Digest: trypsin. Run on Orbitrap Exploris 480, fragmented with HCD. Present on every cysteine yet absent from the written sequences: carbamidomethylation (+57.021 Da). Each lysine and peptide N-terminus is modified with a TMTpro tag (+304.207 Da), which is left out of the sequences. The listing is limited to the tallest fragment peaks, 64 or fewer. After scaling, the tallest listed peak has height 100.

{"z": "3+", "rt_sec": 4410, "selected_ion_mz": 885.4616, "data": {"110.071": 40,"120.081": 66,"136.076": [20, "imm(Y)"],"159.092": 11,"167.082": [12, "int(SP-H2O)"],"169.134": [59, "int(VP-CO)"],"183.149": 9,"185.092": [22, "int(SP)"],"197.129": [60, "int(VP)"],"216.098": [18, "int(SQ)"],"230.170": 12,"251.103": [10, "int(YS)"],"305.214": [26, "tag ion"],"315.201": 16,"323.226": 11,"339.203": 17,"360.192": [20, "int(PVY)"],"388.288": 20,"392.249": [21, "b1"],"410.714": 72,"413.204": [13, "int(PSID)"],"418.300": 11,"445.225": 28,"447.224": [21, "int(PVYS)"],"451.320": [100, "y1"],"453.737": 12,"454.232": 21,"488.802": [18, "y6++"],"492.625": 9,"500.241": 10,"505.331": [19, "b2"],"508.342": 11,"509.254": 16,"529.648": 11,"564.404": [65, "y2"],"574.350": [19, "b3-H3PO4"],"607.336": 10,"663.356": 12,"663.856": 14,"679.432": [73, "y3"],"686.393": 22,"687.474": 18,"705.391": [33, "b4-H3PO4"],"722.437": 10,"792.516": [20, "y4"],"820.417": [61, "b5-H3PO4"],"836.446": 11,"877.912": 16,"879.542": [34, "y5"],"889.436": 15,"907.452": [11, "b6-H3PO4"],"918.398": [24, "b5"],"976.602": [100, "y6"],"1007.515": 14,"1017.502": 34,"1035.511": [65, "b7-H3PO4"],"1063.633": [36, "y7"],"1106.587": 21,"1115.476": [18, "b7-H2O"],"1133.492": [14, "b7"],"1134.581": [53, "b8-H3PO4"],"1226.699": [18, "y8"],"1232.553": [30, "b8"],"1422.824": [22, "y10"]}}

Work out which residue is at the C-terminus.
It is lysine (K).

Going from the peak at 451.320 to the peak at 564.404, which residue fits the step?
The spacing comes out at 113.084. That corresponds to leucine or isoleucine (L/I), residue mass 113.084.

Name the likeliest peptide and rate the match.
SLS(+79.97)MDSQVPVYSPSIDLK 99%

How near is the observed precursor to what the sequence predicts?
The error is +2.2 ppm, given a calculated m/z of 885.4596.

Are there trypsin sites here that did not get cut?
No missed cleavages.

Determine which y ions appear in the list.
y1, y2, y3, y4, y5, y6, y7, y8 and y10.

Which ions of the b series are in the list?
b1, b2, b5, b7 and b8.